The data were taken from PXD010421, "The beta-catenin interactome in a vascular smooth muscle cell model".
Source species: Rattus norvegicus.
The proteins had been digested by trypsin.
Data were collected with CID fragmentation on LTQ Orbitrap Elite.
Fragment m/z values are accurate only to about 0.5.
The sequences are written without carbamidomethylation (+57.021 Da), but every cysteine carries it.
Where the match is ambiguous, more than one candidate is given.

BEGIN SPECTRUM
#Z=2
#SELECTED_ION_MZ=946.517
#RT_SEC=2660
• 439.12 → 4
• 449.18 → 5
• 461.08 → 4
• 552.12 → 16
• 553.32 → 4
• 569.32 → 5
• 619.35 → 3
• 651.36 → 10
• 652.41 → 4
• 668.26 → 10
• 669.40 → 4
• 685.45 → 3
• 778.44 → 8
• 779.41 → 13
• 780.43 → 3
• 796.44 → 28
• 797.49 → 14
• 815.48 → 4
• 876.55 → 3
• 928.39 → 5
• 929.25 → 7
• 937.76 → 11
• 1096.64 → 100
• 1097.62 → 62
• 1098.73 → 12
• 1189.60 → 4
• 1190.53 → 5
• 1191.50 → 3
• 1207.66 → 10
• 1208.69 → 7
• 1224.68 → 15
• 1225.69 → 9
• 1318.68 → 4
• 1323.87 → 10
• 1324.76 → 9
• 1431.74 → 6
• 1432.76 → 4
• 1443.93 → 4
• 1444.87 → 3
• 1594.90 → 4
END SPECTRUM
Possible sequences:
1. QAQQIVQPPSPVAVSQSK (0.90)
Molecular formula: C82H138N24O27 | Share of listed intensity explained: 78% | Cleavages seen: 6 of 17 | Observed mass: 1891.019 Da
Fragment matches: 449.18 [y(4)+]; 619.35 [y(6)+]; 815.48 [y(8)+]; 1096.64 [y(11)+]; 1224.68 [y(12)+]; 1323.87 [y(13)+]; 569.32 [b(5)+]; 668.26 [b(6)+]; 796.44 [b(7)+]; 1443.93 [b(14)+]; 1207.66 [y(12)-NH3+]; 439.12 [b(4)-NH3+]; 651.36 [b(6)-NH3+]; 778.44 [b(7)-H2O+]; 779.41 [b(7)-NH3+]; 876.55 [b(8)-NH3+]; 937.76 [precursor-H2O++]; 652.41 [b(6)-NH3+ isotope]; 669.40 [b(6)+ isotope]; 780.43 [b(7)-NH3+ isotope]; 1097.62 [y(11)+ isotope]; 1208.69 [y(12)-NH3+ isotope]; 1225.69 [y(12)+ isotope]; 1324.76 [y(13)+ isotope]; 1444.87 [b(14)+ isotope]